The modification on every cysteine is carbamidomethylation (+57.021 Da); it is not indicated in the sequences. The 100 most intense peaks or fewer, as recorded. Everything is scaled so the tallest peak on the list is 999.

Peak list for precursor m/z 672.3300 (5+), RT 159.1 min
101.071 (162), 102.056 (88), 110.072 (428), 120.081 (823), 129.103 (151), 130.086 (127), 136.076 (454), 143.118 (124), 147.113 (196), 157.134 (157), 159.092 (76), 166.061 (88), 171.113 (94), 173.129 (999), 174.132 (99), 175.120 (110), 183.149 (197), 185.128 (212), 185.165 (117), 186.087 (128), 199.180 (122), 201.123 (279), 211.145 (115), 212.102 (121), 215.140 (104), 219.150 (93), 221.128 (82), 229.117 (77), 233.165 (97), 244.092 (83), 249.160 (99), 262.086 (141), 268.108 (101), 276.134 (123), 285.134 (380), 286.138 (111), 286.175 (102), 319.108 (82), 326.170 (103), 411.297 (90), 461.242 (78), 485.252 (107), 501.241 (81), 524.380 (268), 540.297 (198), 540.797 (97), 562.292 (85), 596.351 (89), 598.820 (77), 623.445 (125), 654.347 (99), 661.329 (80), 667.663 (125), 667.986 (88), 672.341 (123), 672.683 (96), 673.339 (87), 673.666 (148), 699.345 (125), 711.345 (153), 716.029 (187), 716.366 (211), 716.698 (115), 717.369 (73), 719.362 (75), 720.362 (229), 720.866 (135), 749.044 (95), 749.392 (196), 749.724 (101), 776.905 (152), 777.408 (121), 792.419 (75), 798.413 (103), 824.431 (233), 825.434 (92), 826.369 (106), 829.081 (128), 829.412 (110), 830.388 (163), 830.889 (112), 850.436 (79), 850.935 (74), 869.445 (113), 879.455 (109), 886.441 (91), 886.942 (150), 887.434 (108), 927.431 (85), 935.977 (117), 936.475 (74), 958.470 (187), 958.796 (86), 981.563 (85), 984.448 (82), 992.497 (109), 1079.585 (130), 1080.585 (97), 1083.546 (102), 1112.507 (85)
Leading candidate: SLFHPEDTGQVFQ[+0.9840]VSHSFPHPLYDMSLLK
Est. probability: 55%
Alternatives: SLFHPEDTGQVFQVSHSFPHPLYDMSLLK via the M+1 peak [35%]; SLFHPEDTGQ[+0.9840]VFQVSHSFPHPLYDMSLLK [5%]
Organism: Homo sapiens; Precursor neutral mass: 3356.614 Da
Annotation for the leading candidate:
ion	m/z
y1	147.113
y7	869.445
y9	1079.585
y9²⁺	540.297
y14³⁺	562.292
y15²⁺	886.441
y16²⁺	935.977
y19³⁺	749.392
y25³⁺	958.470
b2	201.123
b4	485.252
b6	711.345
b7	826.369
b8	927.431
b9	984.448
b10	1112.507
b22³⁺	830.388
y1-H2O	129.103
y1-NH3	130.086
a2	173.129
int. PL-CO	183.149
int. GQ	186.087
int. PL	211.145
int. Q[+0.9840]V	229.117
int. FH	285.134
immonium Q	101.071
immonium E	102.056
immonium H	110.072
immonium F	120.081
immonium Y	136.076
a2 isotope	174.132
int. FH isotope	286.138
y9²⁺ isotope	540.797
y19³⁺ isotope	749.724
y15²⁺ isotope	886.942
y16²⁺ isotope	936.475
y9 isotope	1080.585

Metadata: Organism of origin: Homo sapiens. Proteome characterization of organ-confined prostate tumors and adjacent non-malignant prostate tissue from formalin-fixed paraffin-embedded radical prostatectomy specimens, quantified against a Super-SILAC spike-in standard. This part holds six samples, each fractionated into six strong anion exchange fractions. Experimental condition: material: prostate tissue, FFPE radical prostatectomy; method: Super-SILAC spike-in standard, Q Exactive; extract: whole cell protein extract, FASP digest, SAX fractionation. Fragmentation type: HCD.